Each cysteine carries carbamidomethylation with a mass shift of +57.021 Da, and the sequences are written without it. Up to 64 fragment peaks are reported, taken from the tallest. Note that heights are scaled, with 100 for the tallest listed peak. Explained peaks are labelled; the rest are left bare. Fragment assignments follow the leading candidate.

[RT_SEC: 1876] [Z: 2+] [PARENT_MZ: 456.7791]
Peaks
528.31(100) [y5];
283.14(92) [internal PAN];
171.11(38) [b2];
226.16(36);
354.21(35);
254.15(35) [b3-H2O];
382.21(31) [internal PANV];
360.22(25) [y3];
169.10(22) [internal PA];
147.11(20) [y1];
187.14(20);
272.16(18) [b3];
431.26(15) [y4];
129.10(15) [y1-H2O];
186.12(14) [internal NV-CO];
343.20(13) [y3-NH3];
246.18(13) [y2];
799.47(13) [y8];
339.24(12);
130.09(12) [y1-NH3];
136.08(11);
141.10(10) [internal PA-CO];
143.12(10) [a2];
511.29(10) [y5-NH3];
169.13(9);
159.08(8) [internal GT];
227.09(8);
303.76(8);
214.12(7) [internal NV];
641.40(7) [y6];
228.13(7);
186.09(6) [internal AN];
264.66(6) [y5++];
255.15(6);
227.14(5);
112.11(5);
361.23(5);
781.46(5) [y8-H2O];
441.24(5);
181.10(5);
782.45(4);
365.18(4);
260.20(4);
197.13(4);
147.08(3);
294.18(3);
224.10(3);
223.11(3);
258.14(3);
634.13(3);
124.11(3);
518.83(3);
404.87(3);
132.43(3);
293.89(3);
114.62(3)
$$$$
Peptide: IGTLPANVK [99%]
Monoisotopic mass: 911.5440 Da
Precursor error: -0.4 ppm
Explained intensity: 70%
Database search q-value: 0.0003
Observed mass: 911.544 Da

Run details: Derived from Drosophila melanogaster. The sample: extract: affinity pull-down. Proteolytic enzyme: trypsin. Acquired on Q Exactive with HCD.